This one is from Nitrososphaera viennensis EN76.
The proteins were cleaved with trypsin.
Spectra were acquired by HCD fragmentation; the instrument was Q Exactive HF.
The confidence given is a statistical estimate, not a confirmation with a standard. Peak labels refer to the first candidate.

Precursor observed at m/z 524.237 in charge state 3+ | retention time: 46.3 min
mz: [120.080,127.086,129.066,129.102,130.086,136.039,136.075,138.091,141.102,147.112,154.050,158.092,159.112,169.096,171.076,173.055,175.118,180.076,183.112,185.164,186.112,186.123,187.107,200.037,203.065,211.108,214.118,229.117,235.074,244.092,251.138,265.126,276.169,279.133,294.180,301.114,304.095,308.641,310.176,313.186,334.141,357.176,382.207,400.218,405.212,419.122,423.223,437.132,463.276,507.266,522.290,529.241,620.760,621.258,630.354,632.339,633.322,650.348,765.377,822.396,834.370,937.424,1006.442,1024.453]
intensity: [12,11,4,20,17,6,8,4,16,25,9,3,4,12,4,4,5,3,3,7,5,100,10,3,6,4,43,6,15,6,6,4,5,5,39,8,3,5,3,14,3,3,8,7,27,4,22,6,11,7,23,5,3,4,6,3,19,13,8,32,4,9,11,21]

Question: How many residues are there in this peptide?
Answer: 14 amino acid residues.

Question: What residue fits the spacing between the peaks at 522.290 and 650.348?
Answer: The spacing comes out at 128.058. That corresponds to glutamine (Q), residue mass 128.059.

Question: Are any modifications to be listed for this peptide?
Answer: Yes. On the peptide: oxidation on M5.

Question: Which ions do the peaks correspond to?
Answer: 147.112 y1 +K; 294.180 y2 +F; 423.223 y3 +E; 522.290 y4 +V; 650.348 y5 +Q; 765.377 y6 +D; 822.396 y7 +G; 937.424 y8 +D; 1024.453 y9 +S; 214.118 b2 +NV; 313.186 b3 +V; 400.218 b4 +S; 129.102 y1-H2O; 130.086 y1-NH3; 276.169 y2-H2O; 405.212 y3-H2O; 632.339 y5-H2O; 633.322 y5-NH3; 1006.442 y9-H2O; 620.760 y11-H2O^2; 382.207 b4-H2O; 529.241 b5-H2O; 186.123 a2; 159.112 int VS-CO; 169.096 int VS-H2O; 173.055 int DG; 187.107 int VS; 203.065 int SD; 211.108 int VE-H2O; 229.117 int VE; 235.074 int SM[Oxidation]; 244.092 int DQ; 301.114 int GDQ; 334.141 int VSM[Oxidation]; 357.176 int QVE; 437.132 int SM[Oxidation]SD; 120.080 immonium F; 621.258 y11-H2O^2 isotope

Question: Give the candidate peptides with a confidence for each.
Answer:
1) NVVSM[Oxidation]SDGDQVEFK [99%]